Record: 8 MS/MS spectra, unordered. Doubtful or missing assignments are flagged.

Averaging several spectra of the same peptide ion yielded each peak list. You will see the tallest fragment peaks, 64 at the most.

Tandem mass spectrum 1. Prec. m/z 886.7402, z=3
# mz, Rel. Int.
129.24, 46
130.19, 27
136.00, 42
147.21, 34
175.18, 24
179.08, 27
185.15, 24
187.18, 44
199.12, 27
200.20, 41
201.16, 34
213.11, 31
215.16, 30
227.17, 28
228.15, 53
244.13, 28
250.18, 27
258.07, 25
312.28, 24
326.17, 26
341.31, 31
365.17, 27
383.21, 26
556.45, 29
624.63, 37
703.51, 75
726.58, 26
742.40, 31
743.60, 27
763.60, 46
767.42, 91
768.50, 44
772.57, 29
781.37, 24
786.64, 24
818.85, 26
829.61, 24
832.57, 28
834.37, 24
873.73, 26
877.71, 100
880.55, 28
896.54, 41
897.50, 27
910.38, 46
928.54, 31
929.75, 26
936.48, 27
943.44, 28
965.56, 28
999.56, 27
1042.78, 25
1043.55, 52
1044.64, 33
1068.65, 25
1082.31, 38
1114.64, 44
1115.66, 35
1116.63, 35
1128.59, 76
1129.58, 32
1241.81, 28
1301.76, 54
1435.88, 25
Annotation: 129.24 = y1-H2O; 136.00 = Y immonium; 147.21 = y1; 200.20 = y2-H2O; 365.17 = y3; 742.40 = b6; 767.42 = y7; 768.50 = y7+i; 829.61 = b7; 896.54 = y8; 897.50 = y8+i; 928.54 = b8; 999.56 = b9; 1043.55 = y9; 1044.64 = y9+i; 1082.31 = b20²⁺; 1114.64 = y10; 1115.66 = y10+i; 1128.59 = b10; 1129.58 = b10+i; 1241.81 = b11
Rank 1: AYHEQLSVAEITN[+0.9840]SAFEPSSMM[+15.9949]AK
Confidence: leaning, 80%
Could also be: AYHEQLSVAEITN[+0.9840]SAFEPSSM[+15.9949]MAK - doubtful, 20%

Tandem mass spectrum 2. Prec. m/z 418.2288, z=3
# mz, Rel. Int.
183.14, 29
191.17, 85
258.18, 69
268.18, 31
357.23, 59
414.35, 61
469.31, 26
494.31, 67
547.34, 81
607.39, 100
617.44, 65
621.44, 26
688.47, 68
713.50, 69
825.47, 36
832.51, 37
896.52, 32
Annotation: 191.17 = a2; 357.23 = y3 or y7²⁺; 414.35 = y4; 713.50 = y7; 896.52 = b9
Rank 1: AM[+15.9949]ALHAIDGIPK
Confidence: fairly confident, 90%
Could also be: nothing close
Bond coverage: 3 of 11
Residues whose order the peaks leave open: A1-H5, A6-D8, I10-K12

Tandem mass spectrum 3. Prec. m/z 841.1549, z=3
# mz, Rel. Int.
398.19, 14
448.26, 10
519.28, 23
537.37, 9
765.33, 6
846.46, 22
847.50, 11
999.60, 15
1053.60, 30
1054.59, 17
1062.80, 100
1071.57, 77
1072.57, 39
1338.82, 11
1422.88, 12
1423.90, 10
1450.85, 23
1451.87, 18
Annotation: 398.19 = b5; 448.26 = y4; 519.28 = y5; 765.33 = b16-H2O²⁺; 846.46 = y8; 847.50 = y8+i; 999.60 = b10; 1053.60 = y10-H2O or y20-H2O²⁺; 1062.80 = y20²⁺; 1071.57 = y10; 1072.57 = y10+i; 1422.88 = a15; 1450.85 = b15; 1451.87 = b15+i
Rank 1: AGLGVFANLRPAAVLPQLVDASTLK
Confidence: fairly confident, 90%
Could also be: nothing close
Bond coverage: 6 of 24
Residues whose order the peaks leave open: A1-V5, F6-R10, P11-L15, P16-Q17, L18-D20, S22-K25

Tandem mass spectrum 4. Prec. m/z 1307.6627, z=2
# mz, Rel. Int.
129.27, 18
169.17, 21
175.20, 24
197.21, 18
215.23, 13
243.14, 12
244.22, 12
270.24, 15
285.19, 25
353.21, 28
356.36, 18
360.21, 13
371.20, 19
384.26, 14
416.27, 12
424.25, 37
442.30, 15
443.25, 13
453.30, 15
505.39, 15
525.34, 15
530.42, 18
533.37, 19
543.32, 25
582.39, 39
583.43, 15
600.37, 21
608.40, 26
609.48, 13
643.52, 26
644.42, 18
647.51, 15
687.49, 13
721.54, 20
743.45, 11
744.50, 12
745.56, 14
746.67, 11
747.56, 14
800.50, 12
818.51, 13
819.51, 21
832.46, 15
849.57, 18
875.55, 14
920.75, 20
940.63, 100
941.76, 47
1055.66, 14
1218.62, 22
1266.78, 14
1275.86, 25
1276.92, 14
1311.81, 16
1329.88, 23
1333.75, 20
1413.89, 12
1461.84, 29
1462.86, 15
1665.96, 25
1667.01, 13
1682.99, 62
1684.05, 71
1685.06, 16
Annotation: 129.27 = b2 or y1-H2O; 530.42 = a7; 533.37 = y5-H2O; 608.40 = y6; 609.48 = y6+i; 687.49 = b8-H2O; 721.54 = y7; 832.46 = y8-NH3; 849.57 = y8; 920.75 = y9; 1266.78 = y13; 1413.89 = y14; 1665.96 = y17-NH3; 1667.01 = y17-NH3+i; 1682.99 = y17; 1684.05 = y17+i
Rank 1: AGVTATGM[+15.9949]AGVPATFSSATAQIGGFLSK
Confidence: fairly confident, 90%
Could also be: nothing close
Bond coverage: 7 of 27
Residues whose order the peaks leave open: A1-V11, P12-T14, S16-T19, G23-K28

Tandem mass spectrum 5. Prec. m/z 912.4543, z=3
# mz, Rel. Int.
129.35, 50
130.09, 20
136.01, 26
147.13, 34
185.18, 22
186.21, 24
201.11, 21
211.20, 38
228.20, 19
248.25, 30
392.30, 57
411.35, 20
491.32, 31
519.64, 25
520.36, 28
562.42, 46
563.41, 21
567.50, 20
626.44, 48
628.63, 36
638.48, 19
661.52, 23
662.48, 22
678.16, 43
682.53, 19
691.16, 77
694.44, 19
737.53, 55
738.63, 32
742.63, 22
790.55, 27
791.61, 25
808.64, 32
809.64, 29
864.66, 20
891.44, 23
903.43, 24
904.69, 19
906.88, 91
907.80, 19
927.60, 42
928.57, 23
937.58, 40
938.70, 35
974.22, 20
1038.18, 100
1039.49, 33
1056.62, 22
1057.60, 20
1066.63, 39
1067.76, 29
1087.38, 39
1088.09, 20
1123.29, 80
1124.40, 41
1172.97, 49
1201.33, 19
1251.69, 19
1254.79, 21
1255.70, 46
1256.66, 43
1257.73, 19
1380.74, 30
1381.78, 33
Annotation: 130.09 = y1-NH3; 147.13 = y1; 211.20 = b2-NH3; 228.20 = b2; 248.25 = y2; 392.30 = y4; 491.32 = y5; 562.42 = y6; 563.41 = y6+i; 567.50 = b5; 626.44 = b12²⁺; 638.48 = b6; 661.52 = y7; 691.16 = b13²⁺; 737.53 = b7; 738.63 = b7+i; 790.55 = y8; 808.64 = b8; 906.88 = p-H2O³⁺; 927.60 = y9; 928.57 = y9+i; 937.58 = b9; 1038.18 = b19²⁺; 1056.62 = y10; 1066.63 = b10; 1067.76 = b10+i; 1087.38 = b20²⁺; 1123.29 = b21²⁺; 1172.97 = b22²⁺; 1201.33 = b23²⁺; 1251.69 = b12; 1254.79 = y24²⁺; 1256.66 = y12; 1257.73 = y12+i; 1380.74 = b13
Rank 1: ARPLEAVAEEGQEVAEQ[+0.9840]HEVAVGSTK
Confidence: confident, 98%
Could also be: nothing close
Bond coverage: 20 of 25
Residues whose order the peaks leave open: A1-R2, P3-E5, G11-Q12, A15-E16

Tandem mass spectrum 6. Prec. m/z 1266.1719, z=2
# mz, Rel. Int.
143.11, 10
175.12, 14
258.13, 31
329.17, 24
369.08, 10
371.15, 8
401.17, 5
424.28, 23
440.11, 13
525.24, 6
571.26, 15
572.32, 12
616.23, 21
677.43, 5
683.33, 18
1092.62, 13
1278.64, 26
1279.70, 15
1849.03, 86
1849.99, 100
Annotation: 175.12 = y1; 424.28 = b4-H2O; 616.23 = y5; 683.33 = b7; 1092.62 = y9; 1278.64 = y10; 1279.70 = y10+i; 1849.03 = y16; 1849.99 = y16+i
Rank 1: ALQEAGLPASSIDWLLLHQANQR
Confidence: tentative, 60%
Could also be: nothing close

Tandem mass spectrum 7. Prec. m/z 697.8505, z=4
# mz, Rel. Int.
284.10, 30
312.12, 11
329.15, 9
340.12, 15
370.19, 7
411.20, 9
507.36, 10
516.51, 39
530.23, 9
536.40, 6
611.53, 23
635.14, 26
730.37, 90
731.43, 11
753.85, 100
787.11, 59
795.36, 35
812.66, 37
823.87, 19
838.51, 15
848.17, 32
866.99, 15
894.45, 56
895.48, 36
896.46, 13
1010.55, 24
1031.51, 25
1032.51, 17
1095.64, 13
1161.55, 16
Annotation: 284.10 = b3-H2O; 340.12 = y5²⁺; 516.51 = y9²⁺; 530.23 = b5; 611.53 = y16³⁺; 635.14 = y17³⁺; 730.37 = y20³⁺; 753.85 = y21³⁺; 787.11 = y22³⁺; 812.66 = y14²⁺; 848.17 = y15²⁺; 894.45 = y8; 895.48 = y8+i; 1031.51 = y9; 1032.51 = y9+i
Rank 1: ATEEVAAVDAHAHNLVEHGSAFPFLR
Confidence: fairly confident, 90%
Could also be: nothing close
Bond coverage: 10 of 25
Residues whose order the peaks leave open: A1-E4, A7-D9, H13-E17, G19-A21, F22-R26

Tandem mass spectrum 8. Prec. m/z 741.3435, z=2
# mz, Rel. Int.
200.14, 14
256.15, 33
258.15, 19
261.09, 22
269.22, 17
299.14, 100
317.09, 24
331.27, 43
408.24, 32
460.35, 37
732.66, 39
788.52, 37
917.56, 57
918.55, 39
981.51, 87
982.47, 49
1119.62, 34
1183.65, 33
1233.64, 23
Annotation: 299.14 = b3; 331.27 = y3; 460.35 = y4; 732.66 = p-H2O²⁺; 981.51 = y8; 982.47 = y8+i; 1183.65 = y10
Rank 1: AINAMEM[+15.9949]NMEALK
Confidence: leaning, 65%
Could also be: AINAMEMNM[+15.9949]EALK - doubtful, 15%; AINAM[+15.9949]EMNMEALK - doubtful, 5%

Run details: Organism of origin: Zea mays. The fragments were produced by HCD. Low-resolution MS/MS; allow 0.5 m/z on fragment masses.